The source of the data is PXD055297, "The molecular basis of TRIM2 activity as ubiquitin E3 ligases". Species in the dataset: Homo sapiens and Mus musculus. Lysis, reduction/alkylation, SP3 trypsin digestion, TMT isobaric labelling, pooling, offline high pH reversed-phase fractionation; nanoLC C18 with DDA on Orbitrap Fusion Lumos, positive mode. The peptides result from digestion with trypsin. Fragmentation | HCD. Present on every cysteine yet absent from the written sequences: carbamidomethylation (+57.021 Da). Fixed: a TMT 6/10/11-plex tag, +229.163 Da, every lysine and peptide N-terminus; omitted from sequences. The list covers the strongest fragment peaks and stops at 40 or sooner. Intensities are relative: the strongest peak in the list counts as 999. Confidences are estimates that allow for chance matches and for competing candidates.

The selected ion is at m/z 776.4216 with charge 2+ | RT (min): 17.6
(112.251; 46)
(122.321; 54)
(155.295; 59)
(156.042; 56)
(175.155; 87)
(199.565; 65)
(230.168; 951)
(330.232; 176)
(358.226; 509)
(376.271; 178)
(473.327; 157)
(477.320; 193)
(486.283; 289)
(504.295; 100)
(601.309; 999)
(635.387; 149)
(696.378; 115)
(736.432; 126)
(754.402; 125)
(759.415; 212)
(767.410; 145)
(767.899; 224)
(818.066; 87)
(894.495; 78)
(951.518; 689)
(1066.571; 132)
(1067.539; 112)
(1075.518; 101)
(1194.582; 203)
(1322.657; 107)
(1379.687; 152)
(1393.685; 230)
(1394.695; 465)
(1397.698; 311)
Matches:
#1 QQDGGTTGTTK	confident
Mods: only the fixed ones; Molecular formula: C58[13C]8H112N16[15N]2O24; Error: -1.3 ppm; Intensity explained: 63%; Backbone bonds with an ion: 8 of 10; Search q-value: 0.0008; Precursor neutral mass: 1550.829 Da; Order taken from the database: G5-T6, G8-T9
Identified fragments: y1 (376.271), y2 (477.320), y4 (635.387), y5 (736.432), y7 (894.495), y8 (951.518), b1 (358.226), b2 (486.283), b3 (601.309), b9 (1075.518), a1 (330.232), precursor-H2O^2 (767.410), precursor-NH3^2 (767.899), whole tag (230.168)